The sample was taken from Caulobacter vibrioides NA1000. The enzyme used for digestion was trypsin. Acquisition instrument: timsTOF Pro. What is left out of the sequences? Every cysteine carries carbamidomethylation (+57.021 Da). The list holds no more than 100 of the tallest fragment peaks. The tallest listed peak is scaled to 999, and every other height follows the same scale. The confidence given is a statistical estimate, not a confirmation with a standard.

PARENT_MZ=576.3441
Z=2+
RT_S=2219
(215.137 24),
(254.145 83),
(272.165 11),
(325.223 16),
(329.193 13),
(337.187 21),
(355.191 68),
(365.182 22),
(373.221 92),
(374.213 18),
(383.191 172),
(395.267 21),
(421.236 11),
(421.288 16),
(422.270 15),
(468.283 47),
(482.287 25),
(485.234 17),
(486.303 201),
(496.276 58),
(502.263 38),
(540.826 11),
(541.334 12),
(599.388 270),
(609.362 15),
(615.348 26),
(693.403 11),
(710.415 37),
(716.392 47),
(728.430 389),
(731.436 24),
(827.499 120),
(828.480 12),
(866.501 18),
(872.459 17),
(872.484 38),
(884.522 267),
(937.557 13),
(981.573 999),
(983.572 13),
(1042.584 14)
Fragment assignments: 373.221 (y3 +TPR), 486.303 (y4 +L), 599.388 (y5 +I), 728.430 (y6 +E), 827.499 (y7 +V), 884.522 (y8 +G), 981.573 (y9 +P), 540.826 (y10++ +V), 710.415 (y6-H2O), 482.287 (y9-H2O++), 215.137 (internal-LT), 383.191 (internal-PGVE), 496.276 (internal-PGVEI), 609.362 (internal-PGVEIL)
Best candidate: AVPGVEILTPR
Confidence: very high, 99%
Mods: none
Chemical formula: C52H90N14O15
Calculated mass: 1150.6710 Da
Backbone bonds with an ion: 8 of 10
From protein: Probable glycine dehydrogenase (decarboxylating) subunit 1 (gcvPA, B8H4V4)
Protein's organism: Caulobacter vibrioides
Neutral mass: 1150.674 Da
Order not fixed by the main ion series: T9-R11